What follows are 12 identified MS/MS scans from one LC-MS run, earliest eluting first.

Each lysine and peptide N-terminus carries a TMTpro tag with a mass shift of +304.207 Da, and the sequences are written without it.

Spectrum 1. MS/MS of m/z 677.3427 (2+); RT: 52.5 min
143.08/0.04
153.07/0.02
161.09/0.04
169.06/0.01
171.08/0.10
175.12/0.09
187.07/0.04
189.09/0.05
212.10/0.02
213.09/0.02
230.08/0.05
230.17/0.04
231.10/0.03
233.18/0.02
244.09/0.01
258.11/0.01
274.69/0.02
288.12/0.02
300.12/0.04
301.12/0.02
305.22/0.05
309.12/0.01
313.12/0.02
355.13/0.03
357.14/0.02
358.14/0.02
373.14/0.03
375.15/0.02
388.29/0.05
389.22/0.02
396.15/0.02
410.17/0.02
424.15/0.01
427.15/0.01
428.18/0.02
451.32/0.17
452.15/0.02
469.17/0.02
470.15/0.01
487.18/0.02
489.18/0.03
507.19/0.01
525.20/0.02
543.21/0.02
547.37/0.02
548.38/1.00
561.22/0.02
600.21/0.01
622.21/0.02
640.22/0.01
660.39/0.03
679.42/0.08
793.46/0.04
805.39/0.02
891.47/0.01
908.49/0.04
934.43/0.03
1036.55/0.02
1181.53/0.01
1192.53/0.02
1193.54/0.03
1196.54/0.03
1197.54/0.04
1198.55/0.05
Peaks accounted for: 175.12 y1 +R, 389.22 y3 +VD, 805.39 y6 +WTE, 934.43 y7 +E, 305.22 cleaved tag
Ranking: {"DEWTEVDR": 0.90}
Modified residues: only the fixed ones
Protein: Organic solute carrier partner 1 (Oscp1, A0ZV96)

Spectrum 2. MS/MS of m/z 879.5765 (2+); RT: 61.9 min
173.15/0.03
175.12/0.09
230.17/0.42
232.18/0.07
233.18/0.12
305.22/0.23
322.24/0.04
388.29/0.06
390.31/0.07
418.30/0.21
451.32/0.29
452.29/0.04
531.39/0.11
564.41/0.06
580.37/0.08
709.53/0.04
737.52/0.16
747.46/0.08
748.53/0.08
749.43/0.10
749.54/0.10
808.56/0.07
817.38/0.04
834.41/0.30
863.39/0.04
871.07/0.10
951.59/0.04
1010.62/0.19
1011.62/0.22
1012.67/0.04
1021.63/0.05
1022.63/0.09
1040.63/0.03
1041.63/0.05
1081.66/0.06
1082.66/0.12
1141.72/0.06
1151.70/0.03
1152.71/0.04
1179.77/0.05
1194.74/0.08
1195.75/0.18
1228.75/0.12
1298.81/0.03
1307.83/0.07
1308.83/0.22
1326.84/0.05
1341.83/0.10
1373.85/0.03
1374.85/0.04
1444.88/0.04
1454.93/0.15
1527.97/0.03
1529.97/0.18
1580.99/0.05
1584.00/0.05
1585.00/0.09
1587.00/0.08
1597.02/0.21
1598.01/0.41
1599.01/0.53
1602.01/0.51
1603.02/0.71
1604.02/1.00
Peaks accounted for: 451.32 y1 +K, 564.41 y2 +L, 748.53 y4 +AL, 1021.63 y7 +ASD, 737.52 b1 +K, 808.56 b2 +A, 1010.62 b4 +SD, 1081.66 b5 +A, 1194.74 b6 +L, 1307.83 b7 +L, 709.53 a1, 871.07 precursor-NH3++, 305.22 cleaved tag, 1011.62 b4 isotope
Ranking: {"KASDALLK": 0.90}
Modified residues: only the fixed ones
Protein: B-cell receptor-associated protein 29 (Bcap29, Q61334)

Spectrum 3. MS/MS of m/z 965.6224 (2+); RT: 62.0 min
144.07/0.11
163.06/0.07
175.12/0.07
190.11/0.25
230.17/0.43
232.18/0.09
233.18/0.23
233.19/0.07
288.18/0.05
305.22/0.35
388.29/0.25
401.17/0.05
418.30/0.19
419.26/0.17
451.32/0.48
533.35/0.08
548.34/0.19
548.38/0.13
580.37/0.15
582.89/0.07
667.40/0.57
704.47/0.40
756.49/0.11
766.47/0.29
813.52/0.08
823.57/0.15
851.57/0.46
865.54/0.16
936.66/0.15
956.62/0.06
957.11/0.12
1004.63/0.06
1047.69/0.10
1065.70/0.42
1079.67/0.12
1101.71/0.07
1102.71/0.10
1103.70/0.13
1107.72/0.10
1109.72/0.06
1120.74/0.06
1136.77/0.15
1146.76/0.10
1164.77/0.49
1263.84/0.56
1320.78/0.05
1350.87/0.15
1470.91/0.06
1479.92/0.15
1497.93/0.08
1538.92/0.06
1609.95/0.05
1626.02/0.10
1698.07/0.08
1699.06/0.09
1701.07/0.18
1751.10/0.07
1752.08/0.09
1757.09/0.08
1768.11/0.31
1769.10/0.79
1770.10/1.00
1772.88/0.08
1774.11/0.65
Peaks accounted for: 451.32 y1 +K, 580.37 y2 +E, 667.40 y3 +S, 766.47 y4 +V, 865.54 y5 +V, 1079.67 y7 +IT, 756.49 y8++ +K, 419.26 b1 +N, 851.57 b2 +K, 1065.70 b4 +IT, 533.35 b4++, 1164.77 b5 +V, 582.89 b5++, 1263.84 b6 +V, 1350.87 b7 +S, 1479.92 b8 +E, 1047.69 b4-H2O, 1146.76 b5-H2O, 823.57 a2, 936.66 a3, 1136.77 a5, 956.62 precursor-H2O++, 957.11 precursor-NH3++, 305.22 cleaved tag
Ranking: {"NKITVVSEK": 0.99}
Modified residues: only the fixed ones
Protein: Ribosomal protein eL22-like 1 (Rpl22l1, Q9D7S7)

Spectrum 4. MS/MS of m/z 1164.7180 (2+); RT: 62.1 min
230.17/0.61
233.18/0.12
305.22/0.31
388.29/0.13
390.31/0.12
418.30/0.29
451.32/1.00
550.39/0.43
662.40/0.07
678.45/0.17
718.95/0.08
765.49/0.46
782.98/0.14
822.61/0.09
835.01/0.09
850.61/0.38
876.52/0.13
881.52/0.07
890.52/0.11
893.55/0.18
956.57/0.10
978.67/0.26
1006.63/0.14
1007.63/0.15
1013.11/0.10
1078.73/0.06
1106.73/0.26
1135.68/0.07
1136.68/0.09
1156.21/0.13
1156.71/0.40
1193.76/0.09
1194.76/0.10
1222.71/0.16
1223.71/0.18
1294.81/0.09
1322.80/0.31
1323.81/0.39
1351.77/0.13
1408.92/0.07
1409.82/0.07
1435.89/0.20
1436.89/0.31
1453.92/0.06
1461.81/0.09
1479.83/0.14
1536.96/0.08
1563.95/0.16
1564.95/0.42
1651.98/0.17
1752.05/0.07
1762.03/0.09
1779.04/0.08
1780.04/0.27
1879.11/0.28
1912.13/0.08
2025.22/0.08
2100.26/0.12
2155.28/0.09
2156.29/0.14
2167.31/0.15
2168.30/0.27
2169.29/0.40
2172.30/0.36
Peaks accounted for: 451.32 y1 +K, 550.39 y2 +V, 678.45 y3 +Q, 765.49 y4 +S, 893.55 y5 +Q, 1006.63 y6 +L, 1135.68 y7 +E, 1222.71 y8 +S, 418.30 b1 +L, 850.61 b2 +K, 978.67 b3 +Q, 1106.73 b4 +Q, 1193.76 b5 +S, 1322.80 b6 +E, 1435.89 b7 +L, 1563.95 b8 +Q, 1779.04 b10 +SQ, 876.52 y5-NH3, 1461.81 y10-NH3, 881.52 b10-NH3++, 390.31 a1, 822.61 a2, 1078.73 a4, 1294.81 a6, 1156.21 precursor-NH3++, 305.22 cleaved tag, 1007.63 y6 isotope, 1136.68 y7 isotope, 1194.76 b5 isotope, 1223.71 y8 isotope, 1323.81 b6 isotope, 1436.89 b7 isotope
Ranking: {"LKQQSELQSQVK": 0.99}
Modified residues: only the fixed ones
Protein: LIM zinc-binding domain-containing Nebulette (Nebl, Q9DC07)

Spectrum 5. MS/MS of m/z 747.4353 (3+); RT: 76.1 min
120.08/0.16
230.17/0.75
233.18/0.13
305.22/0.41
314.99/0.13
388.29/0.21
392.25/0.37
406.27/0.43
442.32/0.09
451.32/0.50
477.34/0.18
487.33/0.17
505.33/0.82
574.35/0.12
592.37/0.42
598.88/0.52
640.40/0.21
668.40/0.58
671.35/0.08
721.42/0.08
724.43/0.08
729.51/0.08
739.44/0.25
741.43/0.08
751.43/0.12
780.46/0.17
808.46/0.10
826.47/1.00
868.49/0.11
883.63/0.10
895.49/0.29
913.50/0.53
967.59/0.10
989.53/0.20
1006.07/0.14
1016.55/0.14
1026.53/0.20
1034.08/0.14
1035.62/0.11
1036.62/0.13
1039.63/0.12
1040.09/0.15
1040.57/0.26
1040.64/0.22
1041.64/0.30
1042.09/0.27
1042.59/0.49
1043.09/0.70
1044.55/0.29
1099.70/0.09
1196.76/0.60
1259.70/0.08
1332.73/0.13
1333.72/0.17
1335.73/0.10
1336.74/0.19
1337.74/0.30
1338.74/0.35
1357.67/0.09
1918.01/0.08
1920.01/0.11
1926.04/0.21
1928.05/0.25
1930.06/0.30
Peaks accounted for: 451.32 y1 +K, 883.63 y2 +K, 442.32 y2++, 1099.70 y4 +SE, 1196.76 y5 +P, 598.88 y5++, 751.43 y8++ +SSM, 868.49 y10++ +SF, 406.27 b1 +T, 505.33 b2 +V, 592.37 b3 +S, 739.44 b4 +F, 826.47 b5 +S, 913.50 b6 +S, 1044.55 b7 +M, 1357.67 b10 +PSE, 895.49 b11++ +K, 487.33 b2-H2O, 574.35 b3-H2O, 721.42 b4-H2O, 808.46 b5-H2O, 1026.53 b7-H2O, 477.34 a2, 1016.55 a7, 741.43 precursor-H2O+++, 120.08 imm F, 305.22 cleaved tag
Ranking: {"TVSFSSMPSEKK": 0.99}
Modified residues: only the fixed ones
Protein: Inactive phospholipase C-like protein 1 (Plcl1, Q3USB7)

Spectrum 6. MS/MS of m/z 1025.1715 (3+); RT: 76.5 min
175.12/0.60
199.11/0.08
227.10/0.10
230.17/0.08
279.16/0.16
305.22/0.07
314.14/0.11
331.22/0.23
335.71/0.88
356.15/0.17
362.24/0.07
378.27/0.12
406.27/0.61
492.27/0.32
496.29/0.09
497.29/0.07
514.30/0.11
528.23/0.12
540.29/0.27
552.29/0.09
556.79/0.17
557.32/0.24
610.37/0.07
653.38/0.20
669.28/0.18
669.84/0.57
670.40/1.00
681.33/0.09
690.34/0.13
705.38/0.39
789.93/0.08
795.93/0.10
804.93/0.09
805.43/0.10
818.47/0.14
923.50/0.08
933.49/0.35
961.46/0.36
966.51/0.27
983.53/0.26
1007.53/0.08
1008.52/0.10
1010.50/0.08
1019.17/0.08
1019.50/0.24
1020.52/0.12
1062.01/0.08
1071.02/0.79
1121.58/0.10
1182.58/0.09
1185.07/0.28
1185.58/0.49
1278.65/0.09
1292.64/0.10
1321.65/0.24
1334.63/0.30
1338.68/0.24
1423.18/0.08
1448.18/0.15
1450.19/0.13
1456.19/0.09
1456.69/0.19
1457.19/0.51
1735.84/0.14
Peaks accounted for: 175.12 y1 +R, 331.22 y2 +R, 557.32 y4 +PE, 279.16 y4++, 670.40 y5 +I, 335.71 y5++, 983.53 y8 +PTD, 492.27 y8++, 556.79 y9++ +E, 1338.68 y11 +PE, 669.84 y11++, 1071.02 y19++, 1185.07 y21++ +LD, 1334.63 y24++ +PSD, 406.27 b1 +T, 705.38 b4 +PSD, 818.47 b5 +L, 933.49 b6 +D, 1020.52 b7 +S, 1121.58 b8 +T, 1292.64 b10 +GN, 1735.84 b14, 540.29 y4-NH3, 653.38 y5-NH3, 966.51 y8-NH3, 1321.65 y11-NH3, 1062.01 y19-H2O++, 378.27 a1, 1019.17 precursor-H2O+++, 1019.50 precursor-NH3+++, 199.11 int. PT, 227.10 int. EP, 314.14 int. PTD, 356.15 int. EPE, 496.29 int. IPER, 528.23 int. PSDLD, 669.28 int. PEEPTD, 305.22 cleaved tag, 1185.58 y21++ isotope
Ranking: {"TPSDLDSTGNSLNEPEEPTDIPERR": 0.90}
Modified residues: only the fixed ones
Protein: Rho GTPase-activating protein 7 (Dlc1, Q9R0Z9)

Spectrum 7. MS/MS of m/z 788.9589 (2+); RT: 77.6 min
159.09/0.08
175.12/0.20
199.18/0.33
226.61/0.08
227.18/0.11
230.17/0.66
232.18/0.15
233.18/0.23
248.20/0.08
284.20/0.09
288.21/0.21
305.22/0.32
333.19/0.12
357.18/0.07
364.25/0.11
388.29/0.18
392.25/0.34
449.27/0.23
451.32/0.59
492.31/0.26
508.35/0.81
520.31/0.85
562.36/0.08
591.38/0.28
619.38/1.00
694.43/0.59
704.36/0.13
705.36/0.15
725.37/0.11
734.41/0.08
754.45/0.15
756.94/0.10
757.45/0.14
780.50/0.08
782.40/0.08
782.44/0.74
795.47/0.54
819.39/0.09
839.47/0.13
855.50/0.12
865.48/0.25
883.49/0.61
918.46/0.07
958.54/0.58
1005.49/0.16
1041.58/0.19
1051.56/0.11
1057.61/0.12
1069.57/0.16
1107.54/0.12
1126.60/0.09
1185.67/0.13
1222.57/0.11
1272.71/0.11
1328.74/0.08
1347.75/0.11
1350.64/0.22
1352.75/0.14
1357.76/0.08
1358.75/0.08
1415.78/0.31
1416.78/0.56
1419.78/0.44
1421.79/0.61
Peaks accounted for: 451.32 y1 +K, 508.35 y2 +G, 694.43 y3 +W, 795.47 y4 +T, 958.54 y5 +Y, 1057.61 y6 +V, 1185.67 y8 +GA, 392.25 b1 +S, 449.27 b2 +G, 520.31 b3 +A, 619.38 b4 +V, 782.44 b5 +Y, 883.49 b6 +T, 1069.57 b7 +W, 1126.60 b8 +G, 865.48 b6-H2O, 1051.56 b7-H2O, 364.25 a1, 492.31 a3, 591.38 a4, 754.45 a5, 855.50 a6, 1041.58 a7, 159.09 imm W, 305.22 cleaved tag
Ranking: {"SGAVYTWGK": 0.99}
Modified residues: only the fixed ones

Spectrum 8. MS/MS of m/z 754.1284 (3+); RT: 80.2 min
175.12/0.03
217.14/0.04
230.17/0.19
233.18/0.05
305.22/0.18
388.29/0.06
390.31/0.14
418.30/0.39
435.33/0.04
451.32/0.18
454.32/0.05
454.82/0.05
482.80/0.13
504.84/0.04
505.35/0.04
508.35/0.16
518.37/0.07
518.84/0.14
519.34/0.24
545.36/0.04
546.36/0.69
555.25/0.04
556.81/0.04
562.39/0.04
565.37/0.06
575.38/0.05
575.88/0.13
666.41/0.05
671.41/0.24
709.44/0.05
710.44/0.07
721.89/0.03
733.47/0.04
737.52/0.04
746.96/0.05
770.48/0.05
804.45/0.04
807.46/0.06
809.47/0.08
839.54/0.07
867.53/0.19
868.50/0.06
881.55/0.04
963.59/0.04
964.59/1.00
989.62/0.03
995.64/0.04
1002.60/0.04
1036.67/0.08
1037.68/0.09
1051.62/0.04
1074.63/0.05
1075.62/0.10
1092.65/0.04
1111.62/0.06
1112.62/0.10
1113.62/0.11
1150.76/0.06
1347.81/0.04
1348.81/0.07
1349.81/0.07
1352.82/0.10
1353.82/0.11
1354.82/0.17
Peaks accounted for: 451.32 y1 +K, 565.37 y2 +N, 666.41 y3 +T, 1111.62 y7, 737.52 b1 +K, 454.32 b3++ +VA, 1036.67 b4 +E, 518.84 b4++, 575.38 b5++ +I, 305.22 cleaved tag, 454.82 b3++ isotope, 1037.68 b4 isotope
Ranking: {"KVAEIPFNSTNK": 0.90}
Modified residues: only the fixed ones

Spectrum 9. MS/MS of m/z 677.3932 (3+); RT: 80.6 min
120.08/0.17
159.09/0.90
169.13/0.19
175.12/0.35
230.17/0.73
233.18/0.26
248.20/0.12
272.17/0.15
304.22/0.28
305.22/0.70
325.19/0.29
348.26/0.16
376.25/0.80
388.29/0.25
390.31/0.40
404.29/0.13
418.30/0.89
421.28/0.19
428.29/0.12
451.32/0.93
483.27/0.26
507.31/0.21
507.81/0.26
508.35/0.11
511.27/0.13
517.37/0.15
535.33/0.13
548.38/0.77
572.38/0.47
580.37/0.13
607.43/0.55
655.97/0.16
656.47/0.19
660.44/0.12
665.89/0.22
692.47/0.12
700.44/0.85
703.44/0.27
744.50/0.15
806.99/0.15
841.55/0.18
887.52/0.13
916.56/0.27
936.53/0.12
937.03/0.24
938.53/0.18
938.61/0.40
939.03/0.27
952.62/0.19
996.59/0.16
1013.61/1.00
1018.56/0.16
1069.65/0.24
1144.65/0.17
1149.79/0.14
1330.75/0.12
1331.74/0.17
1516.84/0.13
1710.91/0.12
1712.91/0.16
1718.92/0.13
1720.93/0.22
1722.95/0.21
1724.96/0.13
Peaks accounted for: 175.12 y1 +R, 607.43 y2 +K, 304.22 y2++, 916.56 y5 +PPD, 1013.61 y6 +P, 507.31 y6++, 1144.65 y7 +M, 376.25 b1 +A, 572.38 b3 +PV, 700.44 b4 +Q, 996.59 y6-NH3, 348.26 a1, 325.19 int. PVQ, 511.27 int. PVQW, 159.09 imm W, 305.22 cleaved tag
Ranking: {"APVQWMPPPDKR": 0.99}
Modified residues: only the fixed ones
Protein: BTB/POZ domain-containing protein KCTD8 (Kctd8, Q50H33)

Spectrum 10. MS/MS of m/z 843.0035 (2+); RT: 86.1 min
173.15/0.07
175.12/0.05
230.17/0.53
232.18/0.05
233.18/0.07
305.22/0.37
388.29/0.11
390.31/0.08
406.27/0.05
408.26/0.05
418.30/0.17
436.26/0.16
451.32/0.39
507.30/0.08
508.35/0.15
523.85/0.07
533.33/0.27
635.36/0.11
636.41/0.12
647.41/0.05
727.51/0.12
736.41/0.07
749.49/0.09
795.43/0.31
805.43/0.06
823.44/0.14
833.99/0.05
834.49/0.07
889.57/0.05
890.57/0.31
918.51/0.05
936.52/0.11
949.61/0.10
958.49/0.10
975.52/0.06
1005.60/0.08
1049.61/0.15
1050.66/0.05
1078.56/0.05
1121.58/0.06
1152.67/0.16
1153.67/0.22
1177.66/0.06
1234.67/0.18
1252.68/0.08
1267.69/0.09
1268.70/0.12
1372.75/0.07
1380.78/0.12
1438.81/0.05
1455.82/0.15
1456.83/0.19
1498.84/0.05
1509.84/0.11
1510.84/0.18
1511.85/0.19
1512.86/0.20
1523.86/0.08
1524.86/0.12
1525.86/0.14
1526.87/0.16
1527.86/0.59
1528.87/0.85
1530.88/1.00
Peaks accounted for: 451.32 y1 +K, 508.35 y2 +G, 636.41 y3 +Q, 749.49 y4 +L, 949.61 y6 +SL, 1050.66 y7 +T, 436.26 b1 +M, 507.30 b2 +A, 635.36 b3 +Q, 736.41 b4 +T, 823.44 b5 +S, 936.52 b6 +L, 1049.61 b7 +L, 1177.66 b8 +Q, 805.43 b5-H2O, 918.51 b6-H2O, 408.26 a1, 834.49 precursor-NH3++, 305.22 cleaved tag
Ranking: {"MAQTSLLQGK": 0.99}
Modified residues: only the fixed ones
Protein: MKIAA1223 splice variant 1 (Ankrd50, Q6ZPE3)

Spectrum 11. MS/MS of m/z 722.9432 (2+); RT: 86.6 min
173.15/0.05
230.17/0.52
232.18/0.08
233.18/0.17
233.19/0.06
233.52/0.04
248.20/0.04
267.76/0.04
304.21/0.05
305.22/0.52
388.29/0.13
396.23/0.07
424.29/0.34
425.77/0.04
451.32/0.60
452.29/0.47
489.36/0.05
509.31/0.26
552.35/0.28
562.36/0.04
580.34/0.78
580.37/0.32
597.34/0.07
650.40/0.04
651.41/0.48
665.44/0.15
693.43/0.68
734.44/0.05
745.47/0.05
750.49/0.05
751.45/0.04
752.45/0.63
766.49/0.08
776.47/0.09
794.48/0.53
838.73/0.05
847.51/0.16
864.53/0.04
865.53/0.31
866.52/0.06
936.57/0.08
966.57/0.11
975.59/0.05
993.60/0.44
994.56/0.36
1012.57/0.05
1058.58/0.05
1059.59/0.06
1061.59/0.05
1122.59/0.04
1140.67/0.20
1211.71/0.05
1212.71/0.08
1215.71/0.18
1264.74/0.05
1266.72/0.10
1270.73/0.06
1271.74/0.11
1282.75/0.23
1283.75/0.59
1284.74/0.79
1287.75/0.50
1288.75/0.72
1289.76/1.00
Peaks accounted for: 451.32 y1 +K, 580.37 y2 +E, 651.41 y3 +A, 752.45 y4 +T, 865.53 y5 +L, 936.57 y6 +A, 993.60 y7 +G, 452.29 b1 +F, 509.31 b2 +G, 580.34 b3 +A, 693.43 b4 +L, 794.48 b5 +T, 994.56 b7 +AE, 562.36 y2-H2O, 734.44 y4-H2O, 975.59 y7-H2O, 776.47 b5-H2O, 847.51 b6-H2O, 424.29 a1, 552.35 a3, 665.44 a4, 766.49 a5, 966.57 a7, 305.22 cleaved tag
Ranking: {"FGALTAEK": 0.99}
Modified residues: only the fixed ones
Protein: Acyl-protein thioesterase 2 (Lypla2, Q9WTL7)

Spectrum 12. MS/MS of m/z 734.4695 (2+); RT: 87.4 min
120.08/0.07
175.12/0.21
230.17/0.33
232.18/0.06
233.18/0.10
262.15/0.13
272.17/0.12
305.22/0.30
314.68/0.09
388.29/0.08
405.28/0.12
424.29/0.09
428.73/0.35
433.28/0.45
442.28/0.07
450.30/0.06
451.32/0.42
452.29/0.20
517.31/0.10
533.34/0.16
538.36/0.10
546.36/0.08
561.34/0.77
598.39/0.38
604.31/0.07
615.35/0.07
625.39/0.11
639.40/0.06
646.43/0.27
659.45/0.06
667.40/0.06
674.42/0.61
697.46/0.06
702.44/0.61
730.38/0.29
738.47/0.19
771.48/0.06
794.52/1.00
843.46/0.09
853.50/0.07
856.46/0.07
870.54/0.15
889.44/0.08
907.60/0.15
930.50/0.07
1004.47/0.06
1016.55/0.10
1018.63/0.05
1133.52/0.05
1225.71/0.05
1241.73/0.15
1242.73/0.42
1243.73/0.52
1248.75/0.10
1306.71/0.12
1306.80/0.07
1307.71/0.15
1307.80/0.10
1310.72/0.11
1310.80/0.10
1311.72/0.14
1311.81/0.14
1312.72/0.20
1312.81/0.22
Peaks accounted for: 451.32 y1 +K, 598.39 y2 +F, 697.46 y3 +V, 794.52 y4 +P, 907.60 y5 +L, 433.28 b1 +Q, 561.34 b2 +Q, 674.42 b3 +L, 771.48 b4 +P, 870.54 b5 +V, 1018.63 y6-NH3, 405.28 a1, 533.34 a2, 646.43 a3, 120.08 imm F, 305.22 cleaved tag
Ranking: {"QQLPVFK": 0.99}
Modified residues: only the fixed ones
Protein: ATP-dependent RNA helicase DHX29 (Dhx29, Q6PGC1)
Probable co-eluting peptide: FYDLSSK, 2+, precursor 734.43. Ions: 538.36 y2, 615.35 b2, 625.39 y3, 730.38 b3, 738.47 y4, 843.46 b4, 853.50 y5, 930.50 b5

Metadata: The biological material was derived from Mus musculus. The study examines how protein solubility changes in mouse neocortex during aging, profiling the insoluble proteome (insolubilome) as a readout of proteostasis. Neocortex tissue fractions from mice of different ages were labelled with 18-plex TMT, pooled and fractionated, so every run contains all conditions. Experimental condition: run type: fraction series; material: neocortex; fraction: basic pH fraction 20. Protease: trypsin. Note that the data were acquired on Orbitrap Exploris 480 with HCD fragmentation.